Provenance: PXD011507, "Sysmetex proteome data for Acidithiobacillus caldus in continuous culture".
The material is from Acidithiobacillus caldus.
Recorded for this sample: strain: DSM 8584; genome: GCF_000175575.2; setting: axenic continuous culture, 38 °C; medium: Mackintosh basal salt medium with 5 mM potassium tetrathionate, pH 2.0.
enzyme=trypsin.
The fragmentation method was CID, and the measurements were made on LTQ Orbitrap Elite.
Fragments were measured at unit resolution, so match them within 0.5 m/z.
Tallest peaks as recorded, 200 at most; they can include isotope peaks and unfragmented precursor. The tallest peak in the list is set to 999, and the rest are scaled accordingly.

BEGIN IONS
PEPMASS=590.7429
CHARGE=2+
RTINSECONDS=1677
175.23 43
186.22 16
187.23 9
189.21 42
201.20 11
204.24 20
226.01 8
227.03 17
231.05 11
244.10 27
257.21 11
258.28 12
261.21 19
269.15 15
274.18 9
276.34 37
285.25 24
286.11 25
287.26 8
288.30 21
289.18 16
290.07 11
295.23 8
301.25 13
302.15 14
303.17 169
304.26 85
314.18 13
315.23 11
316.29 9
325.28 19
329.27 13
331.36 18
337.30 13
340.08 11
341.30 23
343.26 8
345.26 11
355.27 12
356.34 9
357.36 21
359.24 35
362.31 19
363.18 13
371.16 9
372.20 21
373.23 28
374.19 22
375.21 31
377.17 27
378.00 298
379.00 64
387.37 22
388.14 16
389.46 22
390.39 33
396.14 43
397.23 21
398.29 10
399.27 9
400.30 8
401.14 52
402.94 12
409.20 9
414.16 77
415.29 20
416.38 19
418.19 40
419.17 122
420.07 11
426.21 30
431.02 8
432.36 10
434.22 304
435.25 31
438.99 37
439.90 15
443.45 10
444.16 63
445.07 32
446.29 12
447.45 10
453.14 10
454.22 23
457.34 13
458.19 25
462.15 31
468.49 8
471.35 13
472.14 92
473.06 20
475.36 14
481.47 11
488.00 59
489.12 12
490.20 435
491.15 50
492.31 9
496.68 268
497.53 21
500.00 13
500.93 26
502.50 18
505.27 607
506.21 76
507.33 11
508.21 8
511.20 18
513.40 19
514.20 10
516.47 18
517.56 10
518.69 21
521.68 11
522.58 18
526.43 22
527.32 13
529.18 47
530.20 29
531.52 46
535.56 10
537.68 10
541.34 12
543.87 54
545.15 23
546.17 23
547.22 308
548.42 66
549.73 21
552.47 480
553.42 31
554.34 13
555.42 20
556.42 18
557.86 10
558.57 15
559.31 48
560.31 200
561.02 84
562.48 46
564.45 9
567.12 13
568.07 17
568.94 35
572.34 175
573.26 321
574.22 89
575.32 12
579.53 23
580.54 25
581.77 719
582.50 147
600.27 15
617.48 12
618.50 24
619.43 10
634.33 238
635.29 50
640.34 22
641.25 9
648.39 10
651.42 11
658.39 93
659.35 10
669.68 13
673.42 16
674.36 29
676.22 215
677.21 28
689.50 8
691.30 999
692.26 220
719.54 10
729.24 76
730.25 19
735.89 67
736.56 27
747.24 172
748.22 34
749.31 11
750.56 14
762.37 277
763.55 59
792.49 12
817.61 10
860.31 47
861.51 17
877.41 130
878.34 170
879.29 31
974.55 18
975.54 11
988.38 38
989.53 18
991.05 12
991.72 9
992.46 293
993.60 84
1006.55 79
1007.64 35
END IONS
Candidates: {"GMDDAGEAMQR": "very high, 99%"}
Modifications: none; Monoisotopic mass: 1179.4649 Da; Error: +5.4 ppm; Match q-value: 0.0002; Taxon: Acidithiobacillus caldus
Identified fragments:
ion	m/z
y1	175.23
y2	303.17
b4-18	401.14
b4	419.17
b4 13C	420.07
y3	434.22
y3 13C	435.25
b5-18	472.14
b5-18 13C	473.06
b5	490.20
b5 13C	491.15
y9(2+)	496.68
y4	505.27
y4 13C	506.21
b6-18	529.18
b6	547.22
b6 13C	548.42
precursor-18(2+)	581.77
y5	634.33
y5 13C	635.29
b7	676.22
b7 13C	677.21
y6	691.30
y6 13C	692.26
b8-18	729.24
b8-18 13C	730.25
b8	747.24
b8 13C	748.22
y7	762.37
y7 13C	763.55
y8	877.41
b9	878.34
b9 13C	879.29
b10-18	988.38
b10-18 13C	989.53
y9	992.46
y9 13C	993.60